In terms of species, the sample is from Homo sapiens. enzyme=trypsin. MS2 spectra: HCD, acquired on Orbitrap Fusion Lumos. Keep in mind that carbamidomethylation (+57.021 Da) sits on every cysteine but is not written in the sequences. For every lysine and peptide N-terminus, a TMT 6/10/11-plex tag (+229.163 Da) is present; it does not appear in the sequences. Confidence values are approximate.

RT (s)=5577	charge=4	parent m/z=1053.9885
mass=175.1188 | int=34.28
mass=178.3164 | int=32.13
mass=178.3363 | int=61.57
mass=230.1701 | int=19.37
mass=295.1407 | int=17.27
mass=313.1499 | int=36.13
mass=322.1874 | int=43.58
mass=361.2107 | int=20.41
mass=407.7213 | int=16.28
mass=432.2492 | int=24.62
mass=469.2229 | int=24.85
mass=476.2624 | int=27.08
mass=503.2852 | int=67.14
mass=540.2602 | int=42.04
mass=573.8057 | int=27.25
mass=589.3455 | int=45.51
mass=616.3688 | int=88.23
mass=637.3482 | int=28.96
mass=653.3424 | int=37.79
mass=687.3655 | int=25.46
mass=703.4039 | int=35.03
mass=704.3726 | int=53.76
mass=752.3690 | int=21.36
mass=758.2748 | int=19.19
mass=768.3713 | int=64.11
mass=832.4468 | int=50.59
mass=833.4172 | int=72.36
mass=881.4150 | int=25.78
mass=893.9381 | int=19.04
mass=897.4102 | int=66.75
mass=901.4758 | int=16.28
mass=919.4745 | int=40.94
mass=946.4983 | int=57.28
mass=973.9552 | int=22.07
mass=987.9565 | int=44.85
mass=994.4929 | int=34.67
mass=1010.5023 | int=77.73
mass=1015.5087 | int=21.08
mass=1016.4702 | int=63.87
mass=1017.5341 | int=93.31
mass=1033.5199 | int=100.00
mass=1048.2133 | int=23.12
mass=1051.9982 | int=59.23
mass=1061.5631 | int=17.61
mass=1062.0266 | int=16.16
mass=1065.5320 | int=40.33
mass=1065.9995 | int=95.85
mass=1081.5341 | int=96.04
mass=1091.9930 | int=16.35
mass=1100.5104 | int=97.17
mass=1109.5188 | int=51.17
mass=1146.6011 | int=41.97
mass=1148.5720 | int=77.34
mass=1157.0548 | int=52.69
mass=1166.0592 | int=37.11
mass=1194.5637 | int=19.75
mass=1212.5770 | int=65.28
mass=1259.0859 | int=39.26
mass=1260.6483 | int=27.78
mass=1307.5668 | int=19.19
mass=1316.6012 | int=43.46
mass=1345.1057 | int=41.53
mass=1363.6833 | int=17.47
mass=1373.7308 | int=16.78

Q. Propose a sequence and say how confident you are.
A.
1. MAAISESNINLCGSHCGVSIGEDGPSQMALEDLAM[Oxidation]FR - 0.98

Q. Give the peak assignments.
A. [(175.1188, "y1+"), (230.1701, "intact tag"), (295.1407, "PSQ-H2O internal"), (313.1499, "PSQ internal"), (322.1874, "y2+"), (361.2107, "b1+"), (432.2492, "b2+"), (469.2229, "y3+"), (476.2624, "y4-CH4SO+"), (503.2852, "b3+"), (540.2602, "y4+"), (589.3455, "y5-CH4SO+"), (616.3688, "b4+"), (653.3424, "y5+"), (703.4039, "b5+"), (704.3726, "y6-CH4SO+"), (768.3713, "y6+"), (832.4468, "b6+"), (833.4172, "y7-CH4SO+"), (897.4102, "y7+"), (919.4745, "b7+"), (946.4983, "y8-CH4SO+"), (987.9565, "b16++"), (1010.5023, "y8+"), (1015.5087, "b8-H2O+"), (1016.4702, "b17++"), (1017.5341, "y9-CH4SO+"), (1033.5199, "b8+"), (1065.9995, "b18++"), (1081.5341, "y9+"), (1100.5104, "b19-H2O++"), (1109.5188, "b19++"), (1146.6011, "b9+"), (1148.5720, "y10-CH4SO+"), (1157.0548, "b20-H2O++"), (1166.0592, "b20++"), (1194.5637, "b21++"), (1212.5770, "y10+"), (1259.0859, "b22++"), (1260.6483, "b10+"), (1316.6012, "b23++"), (1345.1057, "b24++"), (1373.7308, "b11+")]

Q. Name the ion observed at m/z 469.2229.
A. At m/z 469.2229: y3+, corresponding to the last 3 residues (MFR), charge 1+.

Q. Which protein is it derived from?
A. Transketolase (TKT, P29401), residues 402 to 438.